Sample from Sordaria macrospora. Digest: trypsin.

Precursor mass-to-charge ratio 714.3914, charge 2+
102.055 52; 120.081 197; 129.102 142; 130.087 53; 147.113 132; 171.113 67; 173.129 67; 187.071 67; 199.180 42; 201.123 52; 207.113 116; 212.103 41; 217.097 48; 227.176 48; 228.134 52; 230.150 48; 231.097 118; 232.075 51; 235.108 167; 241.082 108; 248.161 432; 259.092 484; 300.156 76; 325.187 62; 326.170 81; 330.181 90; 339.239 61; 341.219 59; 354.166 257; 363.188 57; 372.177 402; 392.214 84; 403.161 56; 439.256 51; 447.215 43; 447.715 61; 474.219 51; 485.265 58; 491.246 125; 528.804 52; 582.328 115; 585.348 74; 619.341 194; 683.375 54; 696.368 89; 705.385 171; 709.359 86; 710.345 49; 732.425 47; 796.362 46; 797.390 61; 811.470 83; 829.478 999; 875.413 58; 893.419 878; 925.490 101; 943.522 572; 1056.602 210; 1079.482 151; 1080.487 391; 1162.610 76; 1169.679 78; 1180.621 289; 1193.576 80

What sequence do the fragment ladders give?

Precursor m/z 714.3914, charge 2+, neutral mass 1426.768 Da.

y series read C-terminus first; origin at water plus a proton (19.018):
y1 147.113: +128.095 = K
y2 248.161: +101.048 = T
y3 363.188: +115.027 = D
y4 491.246: +128.058 = Q
y5 619.341: +128.095 = K
y6 732.425: +113.084 = L/I
y7 829.478: +97.053 = P
y8 943.522: +114.044 = N
y9 1056.602: +113.080 = L/I
y10 1169.679: +113.077 = L/I
What remains between the final y ion and the whole peptide (MH+)? 258.10 = maybe E + E

b series, reading in from the N-terminus, initial value a proton (1.007):
b2 259.092: +258.085 = maybe E + E
b3 372.177: +113.085 = L/I
b4 485.265: +113.088 = L/I
b ion 1180.621: +695.356 = an unread stretch
From the last b ion to the whole peptide (MH+ - H2O): 229.14 = a gap that could be K + T

From these steps alone: (258.085 Da)LLNPLKQDTK. L = Leu or Ile.

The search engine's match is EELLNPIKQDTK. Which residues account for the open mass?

258.085: EE, 258.085 by calculation
Peptide mass: 1426.767 Da (calculated).

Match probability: 0.99
Peaks accounted for:
102.055: a1
129.102: y1-H2O
130.087: y1-NH3
147.113: y1
199.180: int(LL-CO)
212.103: int(NP)
227.176: int(LL)
228.134: int(LN)
230.150: y2-H2O
231.097: a2
241.082: b2-H2O
248.161: y2
259.092: b2
325.187: int(LNP)
339.239: int(PIK)
341.219: int(LLN)
354.166: b3-H2O
363.188: y3
372.177: b3
474.219: y4-NH3
485.265: b4
491.246: y4
528.804: y9 2+
582.328: int(PIKQD)
585.348: y10 2+
619.341: y5
683.375: int(PIKQDT)
705.385: p-H2O 2+
732.425: y6
811.470: y7-H2O
829.478: y7
943.522: y8
1056.602: y9
1162.610: b10-H2O
1169.679: y10
1180.621: b10